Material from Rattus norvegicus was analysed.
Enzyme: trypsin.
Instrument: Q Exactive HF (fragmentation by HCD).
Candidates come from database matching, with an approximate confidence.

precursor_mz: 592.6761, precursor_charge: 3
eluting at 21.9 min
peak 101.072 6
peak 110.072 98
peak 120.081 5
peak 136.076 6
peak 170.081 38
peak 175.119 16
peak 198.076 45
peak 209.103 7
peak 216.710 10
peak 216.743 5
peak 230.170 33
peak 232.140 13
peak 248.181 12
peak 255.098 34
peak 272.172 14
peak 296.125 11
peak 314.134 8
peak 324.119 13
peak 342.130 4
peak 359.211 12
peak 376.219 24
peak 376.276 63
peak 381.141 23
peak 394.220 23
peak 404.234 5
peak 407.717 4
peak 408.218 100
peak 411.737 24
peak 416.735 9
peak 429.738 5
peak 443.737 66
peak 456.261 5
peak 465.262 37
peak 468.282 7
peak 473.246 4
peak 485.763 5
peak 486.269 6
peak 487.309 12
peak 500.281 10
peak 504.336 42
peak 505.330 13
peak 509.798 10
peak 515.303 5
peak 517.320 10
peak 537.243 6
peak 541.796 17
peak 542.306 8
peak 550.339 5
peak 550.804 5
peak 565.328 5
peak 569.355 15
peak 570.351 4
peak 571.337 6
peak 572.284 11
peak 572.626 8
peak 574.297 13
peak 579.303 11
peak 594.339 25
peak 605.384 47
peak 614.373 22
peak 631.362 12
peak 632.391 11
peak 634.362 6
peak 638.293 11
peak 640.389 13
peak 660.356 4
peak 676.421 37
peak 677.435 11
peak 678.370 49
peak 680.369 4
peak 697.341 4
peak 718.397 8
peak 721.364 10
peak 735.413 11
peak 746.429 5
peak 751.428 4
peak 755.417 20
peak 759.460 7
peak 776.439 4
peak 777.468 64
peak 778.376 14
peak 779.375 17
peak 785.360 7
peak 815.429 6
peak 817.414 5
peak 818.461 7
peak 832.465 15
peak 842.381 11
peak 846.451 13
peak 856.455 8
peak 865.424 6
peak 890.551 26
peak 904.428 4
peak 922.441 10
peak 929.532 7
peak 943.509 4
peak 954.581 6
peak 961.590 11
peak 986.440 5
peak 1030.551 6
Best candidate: (tmt)-M(ox)TTVHAITATQK(tmt) 99%
Modifications: a TMT 6/10/11-plex tag on the N-terminus, oxidation on M1 and a TMT 6/10/11-plex tag on K12
Share of listed intensity explained: 47%
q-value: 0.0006
Neutral mass: 1775.006 Da
Termini: one end was not made by the enzyme
Peaks accounted for: 376.276 y1 | 504.336 y2 | 605.384 y3 | 676.421 y4 | 777.468 y5 | 890.551 y6 | 961.590 y7 | 579.303 b3 | 678.370 b4 | 815.429 b5 | 408.218 b5^2 | 443.737 b6^2 | 500.281 b7^2 | 550.804 b8^2 | 487.309 y2-NH3 | 759.460 y5-H2O | 515.303 b3-CH4SO | 614.373 b4-CH4SO | 660.356 b4-H2O | 751.428 b5-CH4SO | 541.796 b8-H2O^2 | 209.103 internal-HA | 101.072 imm Q | 110.072 imm H | 230.170 cleaved tag